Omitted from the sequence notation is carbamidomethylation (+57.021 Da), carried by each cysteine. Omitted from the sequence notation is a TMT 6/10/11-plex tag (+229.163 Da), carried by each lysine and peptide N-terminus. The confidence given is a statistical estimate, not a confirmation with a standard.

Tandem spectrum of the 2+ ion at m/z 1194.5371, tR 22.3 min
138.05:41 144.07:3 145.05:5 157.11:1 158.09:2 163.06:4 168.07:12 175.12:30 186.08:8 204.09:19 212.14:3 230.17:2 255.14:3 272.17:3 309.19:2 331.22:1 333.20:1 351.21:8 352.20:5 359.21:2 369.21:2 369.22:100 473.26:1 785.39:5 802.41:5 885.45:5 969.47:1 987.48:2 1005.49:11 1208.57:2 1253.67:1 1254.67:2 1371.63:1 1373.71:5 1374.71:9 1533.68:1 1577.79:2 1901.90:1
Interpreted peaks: no assignments
Suggested sequence: unidentified

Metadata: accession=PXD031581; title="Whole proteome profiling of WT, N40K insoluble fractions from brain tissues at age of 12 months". Sample: Mus musculus. Experimental condition: run type: fraction series; material: hippocampus; time: 12 months of age; extract: RIPA-insoluble fraction (8 M urea, 2% SDS); tmt mix: wild type and N40K transgenic; fraction: 15. The digestion used trypsin. Fragmentation was carried out by HCD, with Q Exactive HF as the instrument.